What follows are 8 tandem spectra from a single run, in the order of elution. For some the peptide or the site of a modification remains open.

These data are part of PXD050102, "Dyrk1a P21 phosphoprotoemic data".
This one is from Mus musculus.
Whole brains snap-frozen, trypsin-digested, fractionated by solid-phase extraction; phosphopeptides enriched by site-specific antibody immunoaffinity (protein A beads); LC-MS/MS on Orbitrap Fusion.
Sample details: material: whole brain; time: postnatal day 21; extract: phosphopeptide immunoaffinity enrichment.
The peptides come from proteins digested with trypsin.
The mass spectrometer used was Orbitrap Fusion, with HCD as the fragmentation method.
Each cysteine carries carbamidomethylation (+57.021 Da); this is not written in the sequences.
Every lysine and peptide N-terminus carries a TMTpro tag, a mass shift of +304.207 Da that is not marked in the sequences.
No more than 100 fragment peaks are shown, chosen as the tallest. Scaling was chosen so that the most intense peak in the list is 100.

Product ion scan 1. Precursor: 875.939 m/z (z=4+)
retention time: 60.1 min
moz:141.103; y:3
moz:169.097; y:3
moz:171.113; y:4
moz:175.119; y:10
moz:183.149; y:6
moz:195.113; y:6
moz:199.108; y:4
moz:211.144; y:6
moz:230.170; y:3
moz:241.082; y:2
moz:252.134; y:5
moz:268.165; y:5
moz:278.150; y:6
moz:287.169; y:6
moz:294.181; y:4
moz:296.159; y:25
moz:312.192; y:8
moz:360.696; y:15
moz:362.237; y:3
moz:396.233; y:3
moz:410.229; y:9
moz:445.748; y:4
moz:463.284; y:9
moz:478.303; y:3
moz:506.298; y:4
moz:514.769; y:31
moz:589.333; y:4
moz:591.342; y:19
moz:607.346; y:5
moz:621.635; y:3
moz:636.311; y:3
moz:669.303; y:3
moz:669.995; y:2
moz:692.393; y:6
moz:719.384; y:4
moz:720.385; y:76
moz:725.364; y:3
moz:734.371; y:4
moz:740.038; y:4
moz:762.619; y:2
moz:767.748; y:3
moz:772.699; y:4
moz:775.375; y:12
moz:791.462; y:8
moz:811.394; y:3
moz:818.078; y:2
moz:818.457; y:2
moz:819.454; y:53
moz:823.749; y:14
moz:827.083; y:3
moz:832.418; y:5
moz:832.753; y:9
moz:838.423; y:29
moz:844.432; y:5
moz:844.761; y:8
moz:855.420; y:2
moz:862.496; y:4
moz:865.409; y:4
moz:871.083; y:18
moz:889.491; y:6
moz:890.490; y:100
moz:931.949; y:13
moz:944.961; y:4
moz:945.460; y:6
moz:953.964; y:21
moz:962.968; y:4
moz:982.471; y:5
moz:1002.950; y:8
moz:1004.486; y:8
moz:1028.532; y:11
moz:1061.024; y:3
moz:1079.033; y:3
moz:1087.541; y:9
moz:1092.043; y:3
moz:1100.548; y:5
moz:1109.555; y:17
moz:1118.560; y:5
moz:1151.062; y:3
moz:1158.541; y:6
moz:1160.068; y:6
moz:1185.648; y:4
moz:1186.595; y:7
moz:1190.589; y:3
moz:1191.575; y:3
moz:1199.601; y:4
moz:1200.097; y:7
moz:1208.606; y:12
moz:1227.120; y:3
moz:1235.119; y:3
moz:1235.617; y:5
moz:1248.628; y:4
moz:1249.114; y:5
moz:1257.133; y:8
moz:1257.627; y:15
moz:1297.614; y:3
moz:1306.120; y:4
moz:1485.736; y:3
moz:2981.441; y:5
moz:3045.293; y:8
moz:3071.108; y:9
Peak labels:
141.103  int. AP-28
169.097  int. AP
171.113  int. VA
175.119  y1
183.149  int. PL-28
195.113  int. PP
199.108  int. PT
211.144  int. PL
268.165  int. VAP
278.150  int. PPT-18
294.181  int. TPL-18
296.159  int. PPT
312.192  int. TPL
362.237  b1
463.284  b2
506.298  int. PPTPL
514.769  y9^2
591.342  b3
607.346  int. PPTPLT
692.393  a4
720.385  b4
772.699  y21^3
775.375  y7
791.462  a5
811.394  y15-98^2
819.454  b5
862.496  a6
871.083  y24^3
890.490  b6
953.964  y18-98^2
1002.950  y18^2
1004.486  y19-98^2
1028.532  y9
1061.024  y20-98^2
1158.541  y21^2
1185.648  b9
1208.606  y23-98^2
1257.133  y24-98^2
1257.627  y24-98^2 M+1
1297.614  y24-17^2
1306.120  y24^2
Proposed peptide: GTQEVAPPTPLTPTSHTANTS[Phospho]PRPVSGMER
Confidence: moderate
Also possible: GTQEVAPPTPLTPTSHT[Phospho]ANTSPRPVSGMER - very weak
The site of the modification is ambiguous.
Neutral mass: 3499.727 Da

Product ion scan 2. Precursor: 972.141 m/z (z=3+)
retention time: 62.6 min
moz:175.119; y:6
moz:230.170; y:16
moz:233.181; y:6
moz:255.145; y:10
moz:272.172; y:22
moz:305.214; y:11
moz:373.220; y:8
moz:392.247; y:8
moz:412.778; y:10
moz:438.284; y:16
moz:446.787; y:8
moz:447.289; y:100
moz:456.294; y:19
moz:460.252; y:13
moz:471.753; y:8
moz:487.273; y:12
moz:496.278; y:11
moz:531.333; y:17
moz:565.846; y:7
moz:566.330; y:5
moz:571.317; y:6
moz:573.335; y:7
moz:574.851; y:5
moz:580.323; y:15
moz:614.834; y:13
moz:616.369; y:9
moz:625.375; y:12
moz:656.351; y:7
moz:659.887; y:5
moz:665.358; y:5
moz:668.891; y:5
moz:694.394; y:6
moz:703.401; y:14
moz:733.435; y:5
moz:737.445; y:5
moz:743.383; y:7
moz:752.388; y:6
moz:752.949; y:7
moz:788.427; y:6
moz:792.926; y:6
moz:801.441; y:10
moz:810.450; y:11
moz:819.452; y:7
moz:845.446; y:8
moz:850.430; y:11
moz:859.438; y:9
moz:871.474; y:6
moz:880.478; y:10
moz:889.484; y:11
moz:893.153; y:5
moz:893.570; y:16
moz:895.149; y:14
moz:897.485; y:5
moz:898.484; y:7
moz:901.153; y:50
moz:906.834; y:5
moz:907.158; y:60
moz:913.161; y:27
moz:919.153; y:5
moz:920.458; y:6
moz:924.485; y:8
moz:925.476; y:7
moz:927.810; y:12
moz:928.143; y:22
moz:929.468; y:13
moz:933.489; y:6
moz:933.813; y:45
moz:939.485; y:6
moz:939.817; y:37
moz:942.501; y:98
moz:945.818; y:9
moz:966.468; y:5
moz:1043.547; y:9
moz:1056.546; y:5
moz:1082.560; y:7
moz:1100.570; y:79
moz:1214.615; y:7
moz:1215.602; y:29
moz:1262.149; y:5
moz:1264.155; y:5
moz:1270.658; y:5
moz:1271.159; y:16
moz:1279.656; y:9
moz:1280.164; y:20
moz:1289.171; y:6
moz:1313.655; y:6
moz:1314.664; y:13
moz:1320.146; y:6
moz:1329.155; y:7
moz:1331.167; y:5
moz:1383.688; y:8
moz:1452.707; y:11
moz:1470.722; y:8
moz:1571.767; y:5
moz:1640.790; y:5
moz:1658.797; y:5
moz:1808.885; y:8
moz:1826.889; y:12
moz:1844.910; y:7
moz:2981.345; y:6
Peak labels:
175.119  y1
255.145  y2-17
272.172  y2
305.214  whole tag
373.220  y3
392.247  b1
412.778  b2^2
447.289  b3-98^2
460.252  y4
471.753  y9^2
487.273  b3-18^2
496.278  b3^2
531.333  b5-98^2
571.317  b5-18^2
573.335  y5
580.323  b5^2
614.834  b6-98^2
665.358  b7-98^2
752.388  b9-98^2
788.427  y7
845.446  y8
893.570  b3-98
924.485  y9-18
925.476  y9-17
939.485  p-98^3
942.501  y9
966.468  p-17^3
1043.547  y10
1082.560  y11-18
1100.570  y11
1214.615  y12
1383.688  y14-17
1470.722  y15-17
1571.767  y16-17
Proposed peptide: SKS[Phospho]PAS[Phospho]TSSVNGTPGSQLSTPR
Confidence: weak
Also possible: SKS[Phospho]PASTSS[Phospho]VNGTPGSQLSTPR - very weak; SKS[Phospho]PASTS[Phospho]SVNGTPGSQLSTPR - very weak
The site of the modification is ambiguous.
Neutral mass: 2913.401 Da

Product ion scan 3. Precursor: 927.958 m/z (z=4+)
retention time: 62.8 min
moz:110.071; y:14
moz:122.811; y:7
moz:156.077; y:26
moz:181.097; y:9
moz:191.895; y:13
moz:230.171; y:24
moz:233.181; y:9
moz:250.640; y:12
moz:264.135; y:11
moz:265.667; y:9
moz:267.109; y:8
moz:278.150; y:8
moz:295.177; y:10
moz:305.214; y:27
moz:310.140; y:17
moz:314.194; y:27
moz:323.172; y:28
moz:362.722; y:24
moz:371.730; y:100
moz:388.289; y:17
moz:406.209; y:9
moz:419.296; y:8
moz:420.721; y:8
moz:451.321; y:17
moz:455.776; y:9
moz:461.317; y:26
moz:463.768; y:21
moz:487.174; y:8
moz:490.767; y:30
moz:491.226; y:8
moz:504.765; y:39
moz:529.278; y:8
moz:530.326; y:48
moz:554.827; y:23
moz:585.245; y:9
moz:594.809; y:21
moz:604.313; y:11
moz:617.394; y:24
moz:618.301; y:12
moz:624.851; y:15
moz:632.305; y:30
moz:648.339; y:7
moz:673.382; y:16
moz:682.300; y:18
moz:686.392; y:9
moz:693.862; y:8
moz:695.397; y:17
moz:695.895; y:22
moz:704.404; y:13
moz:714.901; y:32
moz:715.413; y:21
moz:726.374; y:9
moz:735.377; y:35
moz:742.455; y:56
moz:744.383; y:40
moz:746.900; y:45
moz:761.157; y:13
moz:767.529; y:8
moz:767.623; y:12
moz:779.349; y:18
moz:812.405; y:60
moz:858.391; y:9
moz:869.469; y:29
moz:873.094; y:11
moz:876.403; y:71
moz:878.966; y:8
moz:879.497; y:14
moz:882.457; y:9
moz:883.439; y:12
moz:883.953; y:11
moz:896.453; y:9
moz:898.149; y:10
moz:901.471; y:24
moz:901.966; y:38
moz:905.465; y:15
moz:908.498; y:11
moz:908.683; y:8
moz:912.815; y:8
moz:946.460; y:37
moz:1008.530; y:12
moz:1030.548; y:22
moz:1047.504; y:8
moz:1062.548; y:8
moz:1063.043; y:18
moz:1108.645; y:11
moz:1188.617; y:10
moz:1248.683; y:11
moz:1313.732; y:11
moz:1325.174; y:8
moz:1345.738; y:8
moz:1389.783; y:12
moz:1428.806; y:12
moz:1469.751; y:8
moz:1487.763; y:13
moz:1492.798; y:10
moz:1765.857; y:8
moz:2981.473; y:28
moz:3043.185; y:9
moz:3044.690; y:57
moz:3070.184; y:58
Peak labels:
110.071  imm H
156.077  y1
267.109  y2-17
305.214  whole tag
310.140  int. PPD
323.172  int. PPQ
371.730  b4-98^2
420.721  b4^2
455.776  b6-98^2
461.317  b1
504.765  b6^2
554.827  b8-98^2
585.245  y5
594.809  b8-18^2
617.394  int. PSK
618.301  y6-64
632.305  int. PPQPPD
682.300  y6
693.862  b10-98^2
714.901  y11-64^2
742.455  b4-98
744.383  b11-98^2
746.900  y11^2
779.349  y7
812.405  y8-64
869.469  y14-64^2
876.403  y8
901.471  y14^2
901.966  y14^2 M+1
905.465  b14-98^2
1008.530  b6
1030.548  y17-64^2
1062.548  y17^2
1063.043  y17^2 M+1
1108.645  b8-98
1188.617  b8-18
1487.763  b11-98
1492.798  y11
Proposed peptide: RPTT[Phospho]PAPTPT[Phospho]TPPQPPDPSKPPPGPM[Oxidation]QH
Confidence: very weak
Also possible: RPTT[Phospho]PAPT[Phospho]PTTPPQPPDPSKPPPGPM[Oxidation]QH - very weak; RPTT[Phospho]PAPTPTT[Phospho]PPQPPDPSKPPPGPM[Oxidation]QH - very weak
The site of the modification is ambiguous.
Neutral mass: 3707.803 Da

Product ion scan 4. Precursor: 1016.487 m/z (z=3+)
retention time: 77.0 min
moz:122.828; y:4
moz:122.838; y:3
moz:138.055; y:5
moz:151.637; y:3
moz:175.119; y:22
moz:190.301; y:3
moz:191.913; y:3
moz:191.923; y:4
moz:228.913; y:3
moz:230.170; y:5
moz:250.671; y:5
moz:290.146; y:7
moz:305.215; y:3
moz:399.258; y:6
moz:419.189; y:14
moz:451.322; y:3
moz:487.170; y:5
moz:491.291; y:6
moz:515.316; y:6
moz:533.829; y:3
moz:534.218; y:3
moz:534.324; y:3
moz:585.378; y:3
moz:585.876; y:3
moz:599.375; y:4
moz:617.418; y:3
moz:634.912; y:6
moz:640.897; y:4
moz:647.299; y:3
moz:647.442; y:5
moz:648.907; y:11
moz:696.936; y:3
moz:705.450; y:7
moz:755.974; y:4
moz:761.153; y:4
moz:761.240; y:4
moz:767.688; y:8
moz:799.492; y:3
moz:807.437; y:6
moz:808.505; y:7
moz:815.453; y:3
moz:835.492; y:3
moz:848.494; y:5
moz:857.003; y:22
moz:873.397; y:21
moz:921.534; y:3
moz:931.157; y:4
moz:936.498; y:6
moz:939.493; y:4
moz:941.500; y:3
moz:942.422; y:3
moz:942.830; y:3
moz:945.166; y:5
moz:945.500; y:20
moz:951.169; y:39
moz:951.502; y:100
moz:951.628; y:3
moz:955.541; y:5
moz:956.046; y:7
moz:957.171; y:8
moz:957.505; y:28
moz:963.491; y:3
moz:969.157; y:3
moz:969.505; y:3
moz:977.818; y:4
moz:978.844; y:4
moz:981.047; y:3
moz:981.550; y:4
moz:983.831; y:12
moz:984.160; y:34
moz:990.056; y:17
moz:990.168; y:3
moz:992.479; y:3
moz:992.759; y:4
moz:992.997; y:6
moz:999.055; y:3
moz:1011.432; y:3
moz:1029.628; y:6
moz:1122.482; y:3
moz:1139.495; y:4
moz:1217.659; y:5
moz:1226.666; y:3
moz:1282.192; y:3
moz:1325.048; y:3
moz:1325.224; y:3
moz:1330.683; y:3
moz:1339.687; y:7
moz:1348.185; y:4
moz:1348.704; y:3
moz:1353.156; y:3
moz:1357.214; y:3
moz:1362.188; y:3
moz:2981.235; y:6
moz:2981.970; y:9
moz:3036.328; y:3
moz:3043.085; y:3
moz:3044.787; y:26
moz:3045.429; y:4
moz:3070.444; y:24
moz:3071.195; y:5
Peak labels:
175.119  y1
290.146  y2
305.215  whole tag
399.258  b4-18^2
419.189  y3
533.829  b7-18^2
534.218  y4
534.324  b7-17^2
599.375  b8^2
617.418  b2
647.299  y5
648.907  b9^2
696.936  b10-17^2
705.450  b10^2
755.974  b11^2
799.492  b12^2
848.494  b13-17^2
857.003  b13^2
873.397  y7
942.422  y8-98
955.541  b15-98^2
956.046  b15-98^2 M+1
983.831  p-98^3
984.160  p-98^3 M+1
Proposed peptide: RRPTPATLVLTSDQS[Phospho]S[Phospho]PEIDEDR
Confidence: very strong
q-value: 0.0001
Neutral mass: 3046.439 Da

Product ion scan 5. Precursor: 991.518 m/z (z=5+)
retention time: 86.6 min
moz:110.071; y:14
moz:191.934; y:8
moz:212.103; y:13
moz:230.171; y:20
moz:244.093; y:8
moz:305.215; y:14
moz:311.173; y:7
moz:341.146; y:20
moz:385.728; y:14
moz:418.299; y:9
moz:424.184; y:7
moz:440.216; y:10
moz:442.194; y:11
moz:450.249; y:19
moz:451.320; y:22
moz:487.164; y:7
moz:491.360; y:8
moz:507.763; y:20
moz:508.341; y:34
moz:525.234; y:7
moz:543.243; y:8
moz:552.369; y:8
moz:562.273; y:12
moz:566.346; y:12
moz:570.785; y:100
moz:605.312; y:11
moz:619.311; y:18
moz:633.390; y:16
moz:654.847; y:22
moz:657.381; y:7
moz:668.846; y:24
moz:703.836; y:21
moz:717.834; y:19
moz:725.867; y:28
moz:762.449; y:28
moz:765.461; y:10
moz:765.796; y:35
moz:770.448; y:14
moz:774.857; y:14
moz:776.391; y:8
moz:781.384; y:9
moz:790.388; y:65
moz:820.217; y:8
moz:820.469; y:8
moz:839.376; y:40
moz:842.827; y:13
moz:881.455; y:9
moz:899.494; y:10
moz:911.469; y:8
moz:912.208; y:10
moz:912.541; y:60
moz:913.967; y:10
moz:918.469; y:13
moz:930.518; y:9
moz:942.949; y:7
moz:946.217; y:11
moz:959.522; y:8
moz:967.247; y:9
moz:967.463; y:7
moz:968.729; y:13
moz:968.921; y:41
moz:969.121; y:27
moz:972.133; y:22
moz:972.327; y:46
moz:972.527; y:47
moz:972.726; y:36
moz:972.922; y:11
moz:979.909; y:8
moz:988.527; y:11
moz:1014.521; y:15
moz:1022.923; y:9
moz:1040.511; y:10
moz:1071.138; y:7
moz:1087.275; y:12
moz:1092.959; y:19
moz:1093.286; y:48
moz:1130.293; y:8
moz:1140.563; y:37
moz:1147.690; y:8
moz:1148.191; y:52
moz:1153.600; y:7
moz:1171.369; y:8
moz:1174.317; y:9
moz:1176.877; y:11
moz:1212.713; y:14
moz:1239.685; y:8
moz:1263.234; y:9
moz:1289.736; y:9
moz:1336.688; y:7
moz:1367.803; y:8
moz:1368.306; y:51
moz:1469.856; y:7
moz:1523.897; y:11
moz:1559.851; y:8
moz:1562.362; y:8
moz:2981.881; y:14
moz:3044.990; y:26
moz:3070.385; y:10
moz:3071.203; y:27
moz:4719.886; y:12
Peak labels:
110.071  imm H
305.215  whole tag
311.173  int. PVN
341.146  int. NEP
385.728  b4^2
418.299  b1
440.216  int. PVNE
442.194  int. PNET
450.249  b5^2
451.320  y1
507.763  b6^2
508.341  y2
543.243  int. PNETT
570.785  b8-98^2
619.311  b9-98^2
633.390  b3
668.846  b10-98^2
717.834  b10^2
725.867  b11-98^2
765.461  y12^3
770.448  b4
774.857  b11^2
790.388  b12-98^2
839.376  b12^2
899.494  b5
912.208  y16^3
1014.521  b6
1092.959  y21^3
1093.286  y21^3 M+1
1140.563  b8-98
1147.690  y12^2
1336.688  b10-98
1367.803  y16^2
Proposed peptide: ITNHEDGS[Phospho]PVNEPNETTPLTEPEKLPLKEENGK
Confidence: strong
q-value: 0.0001
Neutral mass: 4952.554 Da

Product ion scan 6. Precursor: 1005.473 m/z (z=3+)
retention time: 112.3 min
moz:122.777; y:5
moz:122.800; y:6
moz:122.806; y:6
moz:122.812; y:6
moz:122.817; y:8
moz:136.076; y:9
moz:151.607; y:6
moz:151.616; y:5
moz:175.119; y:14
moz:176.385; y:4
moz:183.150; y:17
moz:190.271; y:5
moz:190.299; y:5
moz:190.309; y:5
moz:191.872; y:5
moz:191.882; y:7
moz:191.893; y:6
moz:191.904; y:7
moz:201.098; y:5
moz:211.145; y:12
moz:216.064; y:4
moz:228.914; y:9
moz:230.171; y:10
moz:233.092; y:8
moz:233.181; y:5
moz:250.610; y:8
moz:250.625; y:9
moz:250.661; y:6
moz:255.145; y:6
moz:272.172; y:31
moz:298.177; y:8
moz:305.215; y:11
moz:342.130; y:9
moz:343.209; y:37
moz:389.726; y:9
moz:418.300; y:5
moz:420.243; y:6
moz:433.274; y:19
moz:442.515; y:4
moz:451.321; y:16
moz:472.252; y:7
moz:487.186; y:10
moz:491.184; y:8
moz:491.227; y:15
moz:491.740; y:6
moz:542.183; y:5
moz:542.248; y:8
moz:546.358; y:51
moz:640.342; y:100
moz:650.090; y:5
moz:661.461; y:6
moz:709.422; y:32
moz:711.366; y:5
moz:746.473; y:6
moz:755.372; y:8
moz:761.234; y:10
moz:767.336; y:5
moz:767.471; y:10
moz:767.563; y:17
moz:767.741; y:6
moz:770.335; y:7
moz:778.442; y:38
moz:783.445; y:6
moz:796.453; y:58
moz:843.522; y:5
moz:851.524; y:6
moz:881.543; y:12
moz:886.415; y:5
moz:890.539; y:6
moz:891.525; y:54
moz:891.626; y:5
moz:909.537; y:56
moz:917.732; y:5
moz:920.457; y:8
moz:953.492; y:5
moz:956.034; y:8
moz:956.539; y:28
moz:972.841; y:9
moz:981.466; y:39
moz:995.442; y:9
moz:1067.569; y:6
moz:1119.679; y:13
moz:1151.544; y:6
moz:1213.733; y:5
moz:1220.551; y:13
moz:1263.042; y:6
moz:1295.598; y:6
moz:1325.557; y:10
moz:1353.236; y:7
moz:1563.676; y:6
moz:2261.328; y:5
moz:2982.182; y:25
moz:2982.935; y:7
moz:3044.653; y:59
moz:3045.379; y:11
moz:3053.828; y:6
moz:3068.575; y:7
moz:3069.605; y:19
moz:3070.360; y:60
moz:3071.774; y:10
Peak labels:
136.076  imm Y
175.119  y1
183.150  int. IP-28
211.145  int. IP
255.145  y2-17
272.172  y2
298.177  int. SIP
305.215  whole tag
342.130  int. PED
343.209  y3
433.274  b2
472.252  y4
542.248  int. PISED
546.358  b3
640.342  y6
709.422  b4
755.372  y7
778.442  b5-18
796.453  b5
881.543  a6
891.525  b6-18
909.537  b6
981.466  y9
1119.679  b8
1151.544  y11-98
1295.598  y13-98
Proposed peptide: GAIYSIPISEDGGGGSST[Phospho]PEDPAEAPR
Confidence: weak
Also possible: GAIYSIPISEDGGGGSS[Phospho]TPEDPAEAPR - very weak; GAIYSIPISEDGGGGS[Phospho]STPEDPAEAPR - very weak; GAIYSIPIS[Phospho]EDGGGGSSTPEDPAEAPR - very weak
The site of the modification is ambiguous.
Neutral mass: 3013.397 Da

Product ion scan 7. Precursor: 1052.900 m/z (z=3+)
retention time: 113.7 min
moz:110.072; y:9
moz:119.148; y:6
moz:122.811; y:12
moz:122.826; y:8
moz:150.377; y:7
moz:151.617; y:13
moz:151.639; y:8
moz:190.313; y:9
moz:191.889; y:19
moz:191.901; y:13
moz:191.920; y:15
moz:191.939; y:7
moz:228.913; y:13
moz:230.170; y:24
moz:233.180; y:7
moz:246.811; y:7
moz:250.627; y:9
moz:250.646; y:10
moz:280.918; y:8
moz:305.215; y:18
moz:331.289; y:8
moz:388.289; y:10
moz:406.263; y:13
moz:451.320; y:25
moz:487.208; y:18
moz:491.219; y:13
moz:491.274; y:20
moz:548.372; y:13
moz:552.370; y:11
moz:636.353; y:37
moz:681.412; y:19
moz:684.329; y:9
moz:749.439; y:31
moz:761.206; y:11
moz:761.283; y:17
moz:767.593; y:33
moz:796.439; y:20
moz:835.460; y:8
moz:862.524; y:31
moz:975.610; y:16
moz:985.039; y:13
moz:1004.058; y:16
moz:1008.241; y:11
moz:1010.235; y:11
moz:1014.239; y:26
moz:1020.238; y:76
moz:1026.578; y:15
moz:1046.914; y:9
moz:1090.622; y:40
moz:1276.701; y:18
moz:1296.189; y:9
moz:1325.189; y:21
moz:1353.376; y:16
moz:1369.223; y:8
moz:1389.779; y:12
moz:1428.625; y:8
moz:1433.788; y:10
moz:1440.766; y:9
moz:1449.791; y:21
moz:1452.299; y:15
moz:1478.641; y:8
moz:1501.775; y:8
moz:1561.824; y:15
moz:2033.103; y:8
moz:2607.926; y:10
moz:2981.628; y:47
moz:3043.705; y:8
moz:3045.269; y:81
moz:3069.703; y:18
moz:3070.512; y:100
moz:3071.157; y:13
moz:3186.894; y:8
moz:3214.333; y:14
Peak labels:
305.215  whole tag
406.263  b1
451.320  y1
552.370  y2
636.353  b3
681.412  y3
749.439  b4
796.439  y4
835.460  y10-98^2
862.524  b5
975.610  b6
985.039  y13-98^2
1020.238  p-98^3
1276.701  b9
1389.779  b10
1561.824  b12
Proposed peptide: TTEILLDGEIGDKSS[Phospho]LDETK
Confidence: weak
Also possible: TTEILLDGEIGDKS[Phospho]SLDETK - very weak
The site of the modification is ambiguous.
Neutral mass: 3155.678 Da

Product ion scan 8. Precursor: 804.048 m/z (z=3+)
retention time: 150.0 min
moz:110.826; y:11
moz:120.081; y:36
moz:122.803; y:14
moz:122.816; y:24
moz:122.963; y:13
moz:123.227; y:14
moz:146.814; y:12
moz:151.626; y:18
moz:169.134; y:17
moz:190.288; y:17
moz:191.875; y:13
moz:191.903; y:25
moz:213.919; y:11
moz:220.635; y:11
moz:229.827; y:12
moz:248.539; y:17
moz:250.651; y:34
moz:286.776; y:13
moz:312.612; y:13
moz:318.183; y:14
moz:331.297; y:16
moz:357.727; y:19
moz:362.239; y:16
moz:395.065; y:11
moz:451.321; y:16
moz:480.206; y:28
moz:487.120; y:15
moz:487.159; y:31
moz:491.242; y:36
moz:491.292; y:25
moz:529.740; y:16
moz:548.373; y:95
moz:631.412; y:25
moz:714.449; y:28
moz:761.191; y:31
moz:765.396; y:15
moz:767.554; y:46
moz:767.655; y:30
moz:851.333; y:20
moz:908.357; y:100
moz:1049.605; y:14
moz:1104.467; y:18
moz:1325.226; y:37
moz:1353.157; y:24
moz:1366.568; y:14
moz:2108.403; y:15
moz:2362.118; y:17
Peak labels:
120.081  imm F
362.239  b1
451.321  y1
548.373  y2
631.412  y3-98
851.333  b4
908.357  b5
1104.467  b7
1366.568  b9
Proposed peptide: GMY[Phospho]DGPVFDLTTT[Phospho]PK
Confidence: strong
Neutral mass: 2409.122 Da